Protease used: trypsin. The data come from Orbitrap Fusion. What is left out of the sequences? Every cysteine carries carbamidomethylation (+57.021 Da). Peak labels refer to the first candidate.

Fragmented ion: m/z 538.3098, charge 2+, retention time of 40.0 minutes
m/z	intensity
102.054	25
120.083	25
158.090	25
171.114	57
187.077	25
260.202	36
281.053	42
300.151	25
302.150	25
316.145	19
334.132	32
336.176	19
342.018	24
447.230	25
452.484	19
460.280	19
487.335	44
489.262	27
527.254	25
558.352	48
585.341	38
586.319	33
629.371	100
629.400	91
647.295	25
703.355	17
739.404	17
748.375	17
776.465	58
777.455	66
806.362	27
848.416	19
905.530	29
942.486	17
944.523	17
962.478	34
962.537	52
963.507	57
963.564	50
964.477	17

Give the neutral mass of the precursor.
1074.605 Da, found by subtracting 1.00728 from the m/z and multiplying the difference by 2.

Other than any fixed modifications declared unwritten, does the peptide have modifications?
No.

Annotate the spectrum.
y(2) 260.20; y(6) 558.35; y(7) 629.40; y(8) 776.47; y(10) 962.54; b(2) 171.11; b(3) 300.15; b(4) 447.23; y(10)-H2O 944.52; immonium E 102.05; immonium F 120.08

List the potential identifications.
LGEFAAGAVIK
Conf.: 99%

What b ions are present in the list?
b2, b3 and b4.